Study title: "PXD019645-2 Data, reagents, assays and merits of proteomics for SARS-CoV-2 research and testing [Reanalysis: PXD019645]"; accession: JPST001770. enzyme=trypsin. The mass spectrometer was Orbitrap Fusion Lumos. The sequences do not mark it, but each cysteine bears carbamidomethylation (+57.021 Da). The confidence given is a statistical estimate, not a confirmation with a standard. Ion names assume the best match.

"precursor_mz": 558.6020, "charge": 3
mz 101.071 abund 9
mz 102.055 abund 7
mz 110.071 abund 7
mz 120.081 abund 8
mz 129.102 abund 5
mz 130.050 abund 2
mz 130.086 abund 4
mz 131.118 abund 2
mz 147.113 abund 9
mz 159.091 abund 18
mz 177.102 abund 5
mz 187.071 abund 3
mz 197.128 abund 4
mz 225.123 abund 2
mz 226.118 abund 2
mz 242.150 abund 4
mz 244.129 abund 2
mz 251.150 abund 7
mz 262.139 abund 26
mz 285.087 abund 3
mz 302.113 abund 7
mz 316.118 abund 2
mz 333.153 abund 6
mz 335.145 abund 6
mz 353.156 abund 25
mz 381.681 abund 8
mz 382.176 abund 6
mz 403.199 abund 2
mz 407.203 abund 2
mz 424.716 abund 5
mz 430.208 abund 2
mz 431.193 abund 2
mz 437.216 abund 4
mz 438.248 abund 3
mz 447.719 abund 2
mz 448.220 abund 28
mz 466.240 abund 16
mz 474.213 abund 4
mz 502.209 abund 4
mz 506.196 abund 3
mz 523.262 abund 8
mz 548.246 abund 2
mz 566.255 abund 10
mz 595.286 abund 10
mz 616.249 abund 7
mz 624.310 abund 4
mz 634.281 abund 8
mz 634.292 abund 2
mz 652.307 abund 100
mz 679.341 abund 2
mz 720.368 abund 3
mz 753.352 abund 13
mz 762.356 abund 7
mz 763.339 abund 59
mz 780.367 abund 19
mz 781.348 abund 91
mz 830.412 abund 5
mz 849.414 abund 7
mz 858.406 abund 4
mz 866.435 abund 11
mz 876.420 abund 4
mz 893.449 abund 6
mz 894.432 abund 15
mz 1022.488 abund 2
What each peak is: 652.31 is b6, 781.35 is b7, 763.34 is b7-H2O, 448.22 is y3, 262.14 is y2, 353.16 is b3, 780.37 is y6, 159.09 is Imm-W, 466.24 is b4, 894.43 is b8, 753.35 is a7, 866.44 is a8, 595.29 is y4, 147.11 is y1, 101.07 is Imm-Q, 523.26 is b5, 381.68 is y6-H2O^2+, 120.08 is Imm-F, 762.36 is y6-H2O, 302.11 is internal-WD, 102.06 is Imm-E, 251.15 is internal-HL, 110.07 is Imm-H, 333.15 is internal-QGF, 335.15 is b3-H2O, 893.45 is y7, 129.10 is y1-H2O, 876.42 is b8-H2O, 624.31 is a6, 130.09 is y1-NH3, 242.15 is internal-LQ, 437.22 is internal-HLGE, 438.25 is a4, 187.07 is internal-GE, 430.21 is y3-H2O, 431.19 is y3-NH3, 447.72 is b8^2+, 244.13 is y2-H2O, 1022.49 is b9, 634.29 is b6-H2O
Potential peptides: {"SQHLGEELQGFWDK": "99%"}
Theoretical neutral mass: 1672.7845 Da
Mass error: -0.2 ppm
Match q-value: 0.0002
Measured neutral mass: 1672.784 Da